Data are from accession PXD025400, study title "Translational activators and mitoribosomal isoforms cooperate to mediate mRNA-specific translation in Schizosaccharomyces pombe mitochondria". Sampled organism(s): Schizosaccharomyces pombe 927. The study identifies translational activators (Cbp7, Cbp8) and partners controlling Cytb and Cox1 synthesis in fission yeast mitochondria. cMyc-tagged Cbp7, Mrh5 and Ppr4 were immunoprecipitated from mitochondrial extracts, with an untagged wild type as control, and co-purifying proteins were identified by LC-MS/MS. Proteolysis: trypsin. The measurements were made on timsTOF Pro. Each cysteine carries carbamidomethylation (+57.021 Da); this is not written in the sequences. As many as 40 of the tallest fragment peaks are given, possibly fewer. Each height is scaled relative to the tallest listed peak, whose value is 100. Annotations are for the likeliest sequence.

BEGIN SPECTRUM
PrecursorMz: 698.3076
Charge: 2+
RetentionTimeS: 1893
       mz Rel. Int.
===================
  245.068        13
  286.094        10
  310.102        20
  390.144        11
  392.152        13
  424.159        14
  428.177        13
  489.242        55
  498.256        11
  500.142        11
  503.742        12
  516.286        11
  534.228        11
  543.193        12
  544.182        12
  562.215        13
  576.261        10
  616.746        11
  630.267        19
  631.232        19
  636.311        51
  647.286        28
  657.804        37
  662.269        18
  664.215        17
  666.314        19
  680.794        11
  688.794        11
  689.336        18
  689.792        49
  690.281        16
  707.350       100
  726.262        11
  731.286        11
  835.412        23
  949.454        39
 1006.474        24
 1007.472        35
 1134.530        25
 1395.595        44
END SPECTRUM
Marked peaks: 489.242 (y4), 636.311 (y5), 707.350 (y6), 835.412 (y7), 949.454 (y8), 1006.474 (y9), 503.742 (y9++), 1134.530 (y10), 390.144 (b3), 689.336 (y6-H2O), 543.193 (b5-H2O), 544.182 (b5-NH3), 666.314 (parent-CH4SO++), 689.792 (parent-NH3++)
ID: M[Oxidation]NQGNQAFENAR (prob. 99%)
Mods: oxidation on M1 | Calculated mass: 1394.5997 Da | Intensity explained: 51% | Residues whose order the peaks leave open: M1-N2, E9-R12